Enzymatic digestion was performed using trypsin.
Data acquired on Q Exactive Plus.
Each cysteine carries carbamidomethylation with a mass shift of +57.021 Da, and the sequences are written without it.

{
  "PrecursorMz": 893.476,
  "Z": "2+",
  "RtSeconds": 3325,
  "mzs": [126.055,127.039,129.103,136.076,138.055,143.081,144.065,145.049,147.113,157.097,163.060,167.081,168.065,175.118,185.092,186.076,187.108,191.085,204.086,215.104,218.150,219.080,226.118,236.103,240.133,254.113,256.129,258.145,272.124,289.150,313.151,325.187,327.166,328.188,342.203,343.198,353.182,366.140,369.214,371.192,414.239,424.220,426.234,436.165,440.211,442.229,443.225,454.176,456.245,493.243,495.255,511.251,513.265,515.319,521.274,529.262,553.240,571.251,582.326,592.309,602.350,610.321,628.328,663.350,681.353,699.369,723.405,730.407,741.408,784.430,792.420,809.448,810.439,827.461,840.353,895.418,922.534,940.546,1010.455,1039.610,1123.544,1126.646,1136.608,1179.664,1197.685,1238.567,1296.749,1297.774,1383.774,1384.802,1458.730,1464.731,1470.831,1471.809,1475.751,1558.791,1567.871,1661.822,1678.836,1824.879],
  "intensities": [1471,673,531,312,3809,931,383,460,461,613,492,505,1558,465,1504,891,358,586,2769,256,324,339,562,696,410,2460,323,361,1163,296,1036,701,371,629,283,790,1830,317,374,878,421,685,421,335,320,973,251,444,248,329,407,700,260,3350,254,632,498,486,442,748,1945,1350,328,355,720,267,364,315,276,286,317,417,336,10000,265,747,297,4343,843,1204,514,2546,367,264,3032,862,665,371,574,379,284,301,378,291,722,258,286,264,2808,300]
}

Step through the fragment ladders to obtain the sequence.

For the precursor at m/z 893.476 in charge state 2+, the neutral mass is 1784.937 Da.

The y ions, taken from the C-terminus, build up from water plus a proton (19.018):
y1 147.113: +128.095 = K
y2 218.150: +71.037 = A
y? 515.319: +297.169 = unidentified residues
y? 602.350: +87.031 = S
y? 730.407: +128.057 = Q
y? 827.461: +97.054 = P
y? 940.546: +113.085 = L/I
y? 1039.610: +99.064 = V
y? 1126.646: +87.036 = S
y? 1197.685: +71.039 = A
y? 1296.749: +99.064 = V
y? 1383.774: +87.025 = S
y? 1567.871: +184.097 = a gap, perhaps P + S
The last y ion falls 218.07 short of MH+, which corresponds to a gap, perhaps A + M(+15.99), or M + S

What the steps support is {218.07}{184.097}SVASVLPQS{297.169}AK; they leave the rest open. L is written for L/I.

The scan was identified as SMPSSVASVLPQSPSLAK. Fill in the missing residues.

The gap of 218.07 is SM, calculated 218.073.
The gap of 184.097 is PS, calculated 184.085.
The gap of 297.169 is PSL, calculated 297.169.
Its calculated mass is 1784.934 Da, and the precursor gives 1784.937.

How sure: secure
Annotated peaks:
129.103	y1-H2O
147.113	y1
191.085	a2
218.150	y2
219.080	b2
240.133	internal-SVA-H2O
254.113	internal-PSS-H2O
258.145	internal-SVA
272.124	internal-PSS
313.151	internal-PQS
369.214	internal-PSLA
371.192	internal-PSSV
426.234	internal-LPQS
442.229	internal-PSSVA
515.319	y5
529.262	internal-PSSVAS
571.251	b6-H2O
602.350	y6
610.321	internal-PQSPSL
730.407	y7
784.430	y16^2
809.448	y8-H2O
810.439	y8-NH3
827.461	y8
922.534	y9-H2O
940.546	y9
1039.610	y10
1126.646	y11
1179.664	y12-H2O
1197.685	y12
1296.749	y13
1383.774	y14
1470.831	y15
1567.871	y16